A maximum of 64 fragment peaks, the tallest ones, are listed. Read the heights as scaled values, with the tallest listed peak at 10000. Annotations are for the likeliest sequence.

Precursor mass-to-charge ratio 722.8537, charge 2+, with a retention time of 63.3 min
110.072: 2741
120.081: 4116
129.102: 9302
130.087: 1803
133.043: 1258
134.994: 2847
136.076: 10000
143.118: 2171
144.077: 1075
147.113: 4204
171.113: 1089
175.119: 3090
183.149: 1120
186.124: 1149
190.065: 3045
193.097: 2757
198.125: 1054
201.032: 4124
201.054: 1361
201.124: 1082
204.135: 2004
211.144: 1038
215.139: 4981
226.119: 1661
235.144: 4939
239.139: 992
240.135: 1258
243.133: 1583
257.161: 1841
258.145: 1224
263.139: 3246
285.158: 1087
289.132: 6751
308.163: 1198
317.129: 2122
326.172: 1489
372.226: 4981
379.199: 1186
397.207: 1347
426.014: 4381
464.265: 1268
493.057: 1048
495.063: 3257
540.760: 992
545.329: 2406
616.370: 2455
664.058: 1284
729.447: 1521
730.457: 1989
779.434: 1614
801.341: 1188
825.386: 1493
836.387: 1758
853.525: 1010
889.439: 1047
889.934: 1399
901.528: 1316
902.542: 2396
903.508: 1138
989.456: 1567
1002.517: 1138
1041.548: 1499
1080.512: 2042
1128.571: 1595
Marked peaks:
mz,ion
147.113,y(1) +K
204.135,y(2) +G
1128.571,y(10)
317.129,b(2) +(+57.02)-C(+57.02)V
801.341,b(6)
129.102,y(1)-H2O
130.087,y(1)-NH3
186.124,y(2)-H2O
190.065,a(1)
289.132,a(2)
285.158,int(LNG)
110.072,immonium H
120.081,immonium F
133.043,immonium C(cam)
Proposed peptides: {"(+57.02)-C(+57.02)VAEHFVNLNGK": "30%", "something unlisted": "70%"}
Precursor neutral mass: 1443.693 Da

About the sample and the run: Sample origin: Tenebrio molitor. Experimental condition: material: ovary; time: 1 days post-eclosion. Digestion enzyme: trypsin. MS instrument: Q Exactive HF | fragmentation: HCD.